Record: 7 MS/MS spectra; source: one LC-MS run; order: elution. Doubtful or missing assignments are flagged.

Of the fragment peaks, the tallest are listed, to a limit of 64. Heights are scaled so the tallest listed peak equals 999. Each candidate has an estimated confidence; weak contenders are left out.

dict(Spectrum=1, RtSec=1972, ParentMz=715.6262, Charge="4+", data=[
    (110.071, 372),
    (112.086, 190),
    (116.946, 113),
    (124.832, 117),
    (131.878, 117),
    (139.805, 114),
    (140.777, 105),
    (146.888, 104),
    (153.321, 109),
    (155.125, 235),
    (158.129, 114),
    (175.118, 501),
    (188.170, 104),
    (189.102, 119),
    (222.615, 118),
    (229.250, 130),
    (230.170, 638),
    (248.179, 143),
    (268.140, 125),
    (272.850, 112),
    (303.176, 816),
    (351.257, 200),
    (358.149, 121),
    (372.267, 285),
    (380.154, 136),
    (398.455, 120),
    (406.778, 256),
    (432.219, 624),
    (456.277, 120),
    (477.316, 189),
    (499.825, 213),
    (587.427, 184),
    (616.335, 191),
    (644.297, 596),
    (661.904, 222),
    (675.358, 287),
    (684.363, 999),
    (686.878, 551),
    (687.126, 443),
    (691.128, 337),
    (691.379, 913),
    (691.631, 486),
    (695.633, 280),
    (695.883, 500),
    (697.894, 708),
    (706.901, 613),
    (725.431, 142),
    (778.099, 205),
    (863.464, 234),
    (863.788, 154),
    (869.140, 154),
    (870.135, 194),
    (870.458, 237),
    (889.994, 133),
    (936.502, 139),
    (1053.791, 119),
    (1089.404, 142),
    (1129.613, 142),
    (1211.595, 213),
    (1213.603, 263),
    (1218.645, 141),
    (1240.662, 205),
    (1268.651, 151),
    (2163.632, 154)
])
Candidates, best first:
1. [+229.1629]-K[+229.1629]RS[+79.9663]VSHGSN[+0.9840]HTQK[+229.1629]PDEQR | 85%
2. none of these | 15%
Mods: a TMT 6/10/11-plex tag on the N-terminus, a TMT 6/10/11-plex tag on K1, phosphorylation on S3, deamidation on N9 and a TMT 6/10/11-plex tag on K13
Molecular formula: C108[13C]12H199N35[15N]3O40P
Precursor mass error: -0.0 ppm
Protein's organism: Homo sapiens
Peaks accounted for: 175.118 [y1 +R], 303.176 [y2 +Q], 432.219 [y3 +E], 644.297 [y5 +PD], 1129.613 [y7 +QK[+229.1629]], 684.363 [y9++ +HT], 587.427 [b1 +[+229.1629]-K[+229.1629]], 372.267 [b2++ +R], 675.358 [y9-H2O++], 406.778 [b3-H3PO4++], 499.825 [b5-H3PO4++], 697.894 [b9-H3PO4++], 691.128 [precursor-H3PO4++++], 110.071 [imm H], 112.086 [imm R-NH3], 230.170 [whole tag], 691.379 [precursor-H3PO4++++ M+1], 691.631 [precursor-H3PO4++++ M+2]

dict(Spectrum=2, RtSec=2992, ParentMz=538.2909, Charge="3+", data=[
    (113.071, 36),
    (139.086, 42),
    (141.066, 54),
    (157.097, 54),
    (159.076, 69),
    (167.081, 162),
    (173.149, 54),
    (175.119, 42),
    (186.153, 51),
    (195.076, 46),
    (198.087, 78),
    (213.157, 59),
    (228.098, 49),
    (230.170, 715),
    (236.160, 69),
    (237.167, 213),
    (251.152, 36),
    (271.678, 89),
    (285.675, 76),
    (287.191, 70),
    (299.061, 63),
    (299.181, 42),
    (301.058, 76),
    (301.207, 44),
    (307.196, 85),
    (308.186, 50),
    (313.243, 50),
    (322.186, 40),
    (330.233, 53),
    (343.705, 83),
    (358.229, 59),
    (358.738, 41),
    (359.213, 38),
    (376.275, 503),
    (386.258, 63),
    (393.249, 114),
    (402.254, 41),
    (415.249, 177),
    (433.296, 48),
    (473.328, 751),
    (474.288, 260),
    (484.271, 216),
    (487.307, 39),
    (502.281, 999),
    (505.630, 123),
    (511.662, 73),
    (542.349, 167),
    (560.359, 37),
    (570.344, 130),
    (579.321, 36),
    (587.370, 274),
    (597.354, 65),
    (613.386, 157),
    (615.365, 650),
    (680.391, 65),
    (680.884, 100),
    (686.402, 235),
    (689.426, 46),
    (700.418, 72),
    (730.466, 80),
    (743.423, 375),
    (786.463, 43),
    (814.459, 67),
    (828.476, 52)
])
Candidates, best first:
1. [+229.1629]-GAGSIAGASAS[+79.9663]PK[+229.1629] picked at isotope +1 | 98%
Mods: a TMT 6/10/11-plex tag on the N-terminus, phosphorylation on S11 and a TMT 6/10/11-plex tag on K13
Molecular formula: C60[13C]8H117N16[15N]2O24P
Protein's organism: Homo sapiens
Peaks accounted for: 376.275 [y1 +K[+229.1629]], 473.328 [y2 +P], 237.167 [y2++], 287.191 [b1 +[+229.1629]-G], 358.229 [b2 +A], 415.249 [b3 +G], 502.281 [b4 +S], 615.365 [b5 +I], 686.402 [b6 +A], 743.423 [b7 +G], 814.459 [b8 +A], 542.349 [y3-H3PO4], 271.678 [y3-H3PO4++], 613.386 [y4-H3PO4], 307.196 [y4-H3PO4++], 700.418 [y5-H3PO4], 828.476 [y7-H3PO4], 484.271 [b4-H2O], 597.354 [b5-H2O], 330.233 [a2], 474.288 [a4], 587.370 [a5], 786.463 [a8], 141.066 [internal AS-H2O], 159.076 [internal AS], 230.170 [whole tag]

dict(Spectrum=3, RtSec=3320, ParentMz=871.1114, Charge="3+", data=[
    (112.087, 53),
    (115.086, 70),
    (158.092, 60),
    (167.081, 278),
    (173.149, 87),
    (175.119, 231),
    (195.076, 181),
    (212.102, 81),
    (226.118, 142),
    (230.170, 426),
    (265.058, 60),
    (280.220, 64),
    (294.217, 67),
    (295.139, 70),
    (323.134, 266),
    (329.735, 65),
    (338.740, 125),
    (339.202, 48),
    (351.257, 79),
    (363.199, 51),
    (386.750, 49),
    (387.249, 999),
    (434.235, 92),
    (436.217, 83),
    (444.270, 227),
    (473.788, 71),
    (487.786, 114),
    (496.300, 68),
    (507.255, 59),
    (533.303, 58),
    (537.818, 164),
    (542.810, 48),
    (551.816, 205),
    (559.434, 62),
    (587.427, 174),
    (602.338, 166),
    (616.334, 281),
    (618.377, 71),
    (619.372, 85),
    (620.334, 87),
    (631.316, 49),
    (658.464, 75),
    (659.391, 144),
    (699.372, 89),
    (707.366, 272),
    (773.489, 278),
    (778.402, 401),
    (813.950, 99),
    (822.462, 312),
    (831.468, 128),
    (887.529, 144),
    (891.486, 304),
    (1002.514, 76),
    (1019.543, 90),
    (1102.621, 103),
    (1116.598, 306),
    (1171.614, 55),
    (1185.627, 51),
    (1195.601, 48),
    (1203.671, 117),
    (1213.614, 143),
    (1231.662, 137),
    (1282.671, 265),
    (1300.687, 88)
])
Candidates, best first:
1. [+229.1629]-K[+229.1629]AN[+0.9840]NS[+79.9663]QEPSPQLASSVASTR | 90%
Mods: a TMT 6/10/11-plex tag on the N-terminus, a TMT 6/10/11-plex tag on K1, deamidation on N3 and phosphorylation on S5
Molecular formula: C100[13C]8H182N29[15N]2O41P
Precursor mass error: +2.6 ppm
Protein's organism: Homo sapiens
Peaks accounted for: 175.119 [y1 +R], 363.199 [y3 +ST], 434.235 [y4 +A], 533.303 [y5 +V], 620.334 [y6 +S], 707.366 [y7 +S], 778.402 [y8 +A], 891.486 [y9 +L], 1019.543 [y10 +Q], 1116.598 [y11 +P], 1300.687 [y13 +PS], 587.427 [b1 +[+229.1629]-K[+229.1629]], 294.217 [b1++], 658.464 [b2 +A], 329.735 [b2++], 773.489 [b3 +N[+0.9840]], 387.249 [b3++], 887.529 [b4 +N], 444.270 [b4++], 158.092 [y1-NH3], 1002.514 [y10-NH3], 1185.627 [y12-H2O], 1282.671 [y13-H2O], 542.810 [b6-H3PO4++], 699.372 [b9-H3PO4++], 559.434 [a1], 226.118 [internal PQ], 339.202 [internal PQL], 112.087 [imm R-NH3], 230.170 [whole tag]

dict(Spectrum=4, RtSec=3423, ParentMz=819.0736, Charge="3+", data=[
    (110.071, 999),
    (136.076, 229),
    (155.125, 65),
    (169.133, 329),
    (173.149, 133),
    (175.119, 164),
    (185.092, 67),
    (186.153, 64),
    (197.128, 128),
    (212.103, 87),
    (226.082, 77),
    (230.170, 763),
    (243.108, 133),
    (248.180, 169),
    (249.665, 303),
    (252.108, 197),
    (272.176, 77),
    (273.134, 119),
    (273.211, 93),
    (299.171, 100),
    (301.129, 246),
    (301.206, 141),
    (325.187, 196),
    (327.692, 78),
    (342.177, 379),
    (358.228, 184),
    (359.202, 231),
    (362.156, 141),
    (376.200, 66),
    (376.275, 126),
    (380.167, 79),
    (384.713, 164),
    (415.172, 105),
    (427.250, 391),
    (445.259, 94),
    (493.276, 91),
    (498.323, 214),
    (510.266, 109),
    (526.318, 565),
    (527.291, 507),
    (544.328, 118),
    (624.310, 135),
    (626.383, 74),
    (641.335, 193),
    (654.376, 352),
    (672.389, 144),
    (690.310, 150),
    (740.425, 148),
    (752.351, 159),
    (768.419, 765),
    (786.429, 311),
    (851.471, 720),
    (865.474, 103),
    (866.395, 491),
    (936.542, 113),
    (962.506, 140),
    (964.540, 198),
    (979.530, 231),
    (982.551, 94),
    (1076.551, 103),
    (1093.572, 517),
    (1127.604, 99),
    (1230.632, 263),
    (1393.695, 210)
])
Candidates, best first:
1. [+229.1629]-AGS[+79.9663]VQNPVYHNQPLNPAPSR | 99%
Mods: a TMT 6/10/11-plex tag on the N-terminus and phosphorylation on S3
Molecular formula: C101[13C]4H165N31[15N]O34P
Precursor mass error: -0.7 ppm
Protein's organism: Homo sapiens
Peaks accounted for: 175.119 [y1 +R], 359.202 [y3 +PS], 527.291 [y5 +PA], 641.335 [y6 +N], 851.471 [y8 +PL], 979.530 [y9 +Q], 1093.572 [y10 +N], 1230.632 [y11 +H], 1393.695 [y12 +Y], 301.206 [b1 +[+229.1629]-A], 358.228 [b2 +G], 752.351 [b5 +S[+79.9663]VQ], 866.395 [b6 +N], 342.177 [y3-NH3], 510.266 [y5-NH3], 624.310 [y6-NH3], 962.506 [y9-NH3], 1076.551 [y10-NH3], 427.250 [b3-H3PO4], 526.318 [b4-H3PO4], 654.376 [b5-H3PO4], 768.419 [b6-H3PO4], 865.474 [b7-H3PO4], 964.540 [b8-H3PO4], 1127.604 [b9-H3PO4], 273.211 [a1], 169.133 [internal PV-CO], 185.092 [internal PS], 197.128 [internal PV], 212.103 [internal NP], 243.108 [internal QN], 252.108 [internal HN], 273.134 [internal YH-CO], 301.129 [internal YH], 325.187 [internal PLN], 380.167 [internal HNQ], 415.172 [internal YHN], 493.276 [internal PLNPA], 110.071 [imm H], 136.076 [imm Y], 230.170 [whole tag]

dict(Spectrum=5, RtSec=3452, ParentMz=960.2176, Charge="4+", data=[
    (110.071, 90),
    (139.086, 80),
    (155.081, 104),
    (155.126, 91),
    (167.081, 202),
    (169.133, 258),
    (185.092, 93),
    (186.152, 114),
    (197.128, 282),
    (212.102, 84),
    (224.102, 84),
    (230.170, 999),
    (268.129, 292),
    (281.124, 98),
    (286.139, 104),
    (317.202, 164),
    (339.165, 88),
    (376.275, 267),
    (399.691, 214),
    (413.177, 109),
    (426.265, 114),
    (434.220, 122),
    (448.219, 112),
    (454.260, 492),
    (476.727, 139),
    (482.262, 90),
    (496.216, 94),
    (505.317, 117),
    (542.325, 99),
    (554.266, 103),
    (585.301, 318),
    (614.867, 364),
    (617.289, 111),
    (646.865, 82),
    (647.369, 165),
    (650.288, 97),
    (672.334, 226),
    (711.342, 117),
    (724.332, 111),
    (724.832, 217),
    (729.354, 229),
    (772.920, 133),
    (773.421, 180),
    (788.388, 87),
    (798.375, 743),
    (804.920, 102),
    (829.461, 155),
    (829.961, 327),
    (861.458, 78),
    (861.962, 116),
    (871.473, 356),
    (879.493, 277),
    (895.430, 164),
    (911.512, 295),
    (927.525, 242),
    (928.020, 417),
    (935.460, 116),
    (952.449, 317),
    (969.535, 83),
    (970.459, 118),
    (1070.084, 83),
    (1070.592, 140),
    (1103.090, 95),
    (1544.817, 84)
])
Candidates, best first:
1. [+229.1629]-SHMSGS[+79.9663]PGPGGSNTAPSTPVIGGSDK[+229.1629]PGM[+15.9949]EEK[+229.1629] picked at isotope +1 | 90%
Mods: a TMT 6/10/11-plex tag on the N-terminus, phosphorylation on S6, a TMT 6/10/11-plex tag on K26, oxidation on M29 and a TMT 6/10/11-plex tag on K32
Molecular formula: C149[13C]12H262N40[15N]3O58PS2
Protein's organism: Homo sapiens
Peaks accounted for: 376.275 [y1 +K[+229.1629]], 505.317 [y2 +E], 935.460 [y6], 646.865 [y7++ +K[+229.1629]], 804.920 [y11++], 861.458 [y12++ +I], 317.202 [b1 +[+229.1629]-S], 454.260 [b2 +H], 585.301 [b3 +M], 672.334 [b4 +S], 729.354 [b5 +G], 871.473 [y6-CH4SO], 614.867 [y7-CH4SO++], 772.920 [y11-CH4SO++], 829.461 [y12-CH4SO++], 711.342 [b5-H2O], 798.375 [b6-H3PO4], 399.691 [b6-H3PO4++], 895.430 [b7-H3PO4], 448.219 [b7-H3PO4++], 952.449 [b8-H3PO4], 476.727 [b8-H3PO4++], 426.265 [a2], 212.102 [internal GPG], 268.129 [internal PST-H2O], 286.139 [internal PST], 413.177 [internal PGGSN], 482.262 [internal PSTPV], 110.071 [imm H], 230.170 [whole tag], 647.369 [y7++ M+1], 773.421 [y11-CH4SO++ M+1], 829.961 [y12-CH4SO++ M+1], 861.962 [y12++ M+1]

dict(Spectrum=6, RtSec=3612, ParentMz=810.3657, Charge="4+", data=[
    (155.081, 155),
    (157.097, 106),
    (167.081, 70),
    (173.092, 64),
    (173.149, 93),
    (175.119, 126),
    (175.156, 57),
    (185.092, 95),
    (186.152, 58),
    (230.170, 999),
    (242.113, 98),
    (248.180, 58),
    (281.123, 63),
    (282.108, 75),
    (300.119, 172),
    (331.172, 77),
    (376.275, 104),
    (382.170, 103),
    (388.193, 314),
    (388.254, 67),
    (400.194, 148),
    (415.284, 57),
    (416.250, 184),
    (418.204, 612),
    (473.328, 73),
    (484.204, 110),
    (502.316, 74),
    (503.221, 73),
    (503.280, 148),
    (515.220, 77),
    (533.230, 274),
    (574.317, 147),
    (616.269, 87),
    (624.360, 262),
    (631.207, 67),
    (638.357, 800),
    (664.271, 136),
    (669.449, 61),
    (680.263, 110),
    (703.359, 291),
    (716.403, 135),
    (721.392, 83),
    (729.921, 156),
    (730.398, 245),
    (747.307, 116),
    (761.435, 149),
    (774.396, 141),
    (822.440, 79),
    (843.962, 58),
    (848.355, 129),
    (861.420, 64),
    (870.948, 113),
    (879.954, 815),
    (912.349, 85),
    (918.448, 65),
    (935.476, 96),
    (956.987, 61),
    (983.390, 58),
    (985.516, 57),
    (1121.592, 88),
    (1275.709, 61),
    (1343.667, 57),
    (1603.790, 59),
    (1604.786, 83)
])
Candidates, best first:
1. [+229.1629]-WSAEASGK[+229.1629]PSPSDPGS[+79.9663]GTATMM[+15.9949]NSSSR picked at isotope +1 | 35%
2. [+229.1629]-WSAEASGK[+229.1629]PSPSDPGS[+79.9663]GTATM[+15.9949]MNSSSR picked at isotope +1 | 20%
3. [+229.1629]-WSAEASGK[+229.1629]PSPSDPGSGTATM[+15.9949]MNSSS[+79.9663]R picked at isotope +1 | 15%
4. [+229.1629]-WSAEASGK[+229.1629]PSPSDPGSGTATM[+15.9949]MNSS[+79.9663]SR picked at isotope +1 | 10%
5. none of these | 20%
Peaks accounted for (top candidate): 175.119 [y1 +R], 416.250 [b1 +[+229.1629]-W], 503.280 [b2 +S], 574.317 [b3 +A], 703.359 [b4 +E], 774.396 [b5 +A], 861.420 [b6 +S], 918.448 [b7 +G], 1275.709 [b8 +K[+229.1629]], 638.357 [b8++], 730.398 [b10++ +PS], 822.440 [b12++ +PS], 879.954 [b13++ +D], 956.987 [b15++ +PG], 331.172 [y3-H2O], 418.204 [y4-H2O], 533.230 [y5-NH3], 680.263 [y6-NH3], 912.349 [y8-NH3], 983.390 [y9-NH3], 721.392 [b10-H2O++], 870.948 [b13-H2O++], 388.254 [a1], 155.081 [internal PG], 157.097 [internal PS-CO], 167.081 [internal PS-H2O], 173.092 [internal TA], 185.092 [internal PS], 282.108 [internal PSD-H2O], 300.119 [internal PSD], 415.284 [internal GK[+229.1629]], 484.204 [internal PSPSD], 502.316 [internal SGK[+229.1629]], 230.170 [whole tag]

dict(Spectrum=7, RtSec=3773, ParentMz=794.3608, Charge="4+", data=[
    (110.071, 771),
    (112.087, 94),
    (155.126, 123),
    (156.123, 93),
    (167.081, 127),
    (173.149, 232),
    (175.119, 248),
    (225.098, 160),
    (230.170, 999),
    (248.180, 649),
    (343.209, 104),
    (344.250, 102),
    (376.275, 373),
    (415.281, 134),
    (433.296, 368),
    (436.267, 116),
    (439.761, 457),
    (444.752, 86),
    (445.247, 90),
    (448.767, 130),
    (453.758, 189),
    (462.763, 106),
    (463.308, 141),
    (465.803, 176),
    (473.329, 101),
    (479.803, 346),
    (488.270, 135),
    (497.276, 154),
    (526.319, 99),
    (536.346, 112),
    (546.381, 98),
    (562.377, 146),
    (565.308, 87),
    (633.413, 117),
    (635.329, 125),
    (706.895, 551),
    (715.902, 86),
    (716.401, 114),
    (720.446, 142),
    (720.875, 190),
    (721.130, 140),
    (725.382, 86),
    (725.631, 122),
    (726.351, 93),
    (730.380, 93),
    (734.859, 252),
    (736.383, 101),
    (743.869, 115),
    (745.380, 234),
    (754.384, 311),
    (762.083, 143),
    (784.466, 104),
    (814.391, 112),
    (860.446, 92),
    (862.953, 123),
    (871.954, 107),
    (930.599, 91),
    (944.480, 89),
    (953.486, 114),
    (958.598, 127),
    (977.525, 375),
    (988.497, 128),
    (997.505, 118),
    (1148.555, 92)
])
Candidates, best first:
1. [+229.1629]-RLSGGSHS[+79.9663]YGGES[+79.9663]PRLS[+79.9663]PC[+57.0215]SSIGK[+229.1629] | 15%
2. [+229.1629]-RLSGGS[+79.9663]HSYGGES[+79.9663]PRLS[+79.9663]PC[+57.0215]SSIGK[+229.1629] | 15%
3. [+229.1629]-RLSGGSHS[+79.9663]Y[+79.9663]GGES[+79.9663]PRLSPC[+57.0215]SSIGK[+229.1629] | 10%
4. [+229.1629]-RLSGGS[+79.9663]HSY[+79.9663]GGES[+79.9663]PRLSPC[+57.0215]SSIGK[+229.1629] | 10%
5. none of these | 50%
Peaks accounted for (top candidate): 376.275 [y1 +K[+229.1629]], 433.296 [y2 +G], 546.381 [y3 +I], 633.413 [y4 +S], 720.446 [y5 +S], 977.525 [y7 +PC[+57.0215]], 462.763 [b7++], 706.895 [y11-H3PO4++], 453.758 [b7-H2O++], 497.276 [b8-H3PO4++], 110.071 [imm H], 112.087 [imm R-NH3], 230.170 [whole tag]

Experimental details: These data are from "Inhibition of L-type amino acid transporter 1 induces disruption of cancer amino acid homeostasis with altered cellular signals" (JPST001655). Sample from Homo sapiens. Phosphoproteomics of three human biliary tract cancer cell lines treated briefly with the LAT1 inhibitor JPH203 versus untreated controls. Cells were treated for 15 or 30 minutes to find immediate phosphorylation signaling changes. Digestion of the proteins employed trypsin. The measurements were made on Q Exactive.